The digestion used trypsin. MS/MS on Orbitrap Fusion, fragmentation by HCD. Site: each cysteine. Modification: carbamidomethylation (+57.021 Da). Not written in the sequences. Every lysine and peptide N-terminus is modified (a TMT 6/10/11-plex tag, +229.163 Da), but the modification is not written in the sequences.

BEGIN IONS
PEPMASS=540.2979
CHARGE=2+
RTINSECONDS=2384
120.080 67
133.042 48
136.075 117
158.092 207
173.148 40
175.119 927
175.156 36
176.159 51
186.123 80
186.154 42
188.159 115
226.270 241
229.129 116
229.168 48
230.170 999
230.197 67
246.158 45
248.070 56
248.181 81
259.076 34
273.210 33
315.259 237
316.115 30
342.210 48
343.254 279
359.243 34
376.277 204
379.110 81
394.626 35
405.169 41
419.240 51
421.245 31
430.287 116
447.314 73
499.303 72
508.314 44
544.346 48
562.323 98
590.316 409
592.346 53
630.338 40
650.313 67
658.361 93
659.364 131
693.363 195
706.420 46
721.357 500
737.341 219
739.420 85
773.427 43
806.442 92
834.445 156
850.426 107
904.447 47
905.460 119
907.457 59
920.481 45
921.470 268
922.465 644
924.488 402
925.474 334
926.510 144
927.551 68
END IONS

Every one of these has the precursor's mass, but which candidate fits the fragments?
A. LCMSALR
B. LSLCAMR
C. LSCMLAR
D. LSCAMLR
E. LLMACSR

LSCMLAR, choice C.

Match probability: 0.95
Peak assignments:
175.119 y1
246.158 y2
359.243 y3
650.313 y5
737.341 y6
343.254 b1
430.287 b2
590.316 b3
721.357 b4
834.445 b5
158.092 y1-NH3
229.129 y2-NH3
342.210 y3-NH3
315.259 a1
562.323 a3
693.363 a4
806.442 a5
379.110 int SCM
133.042 imm. C(cam)
230.170 tag ion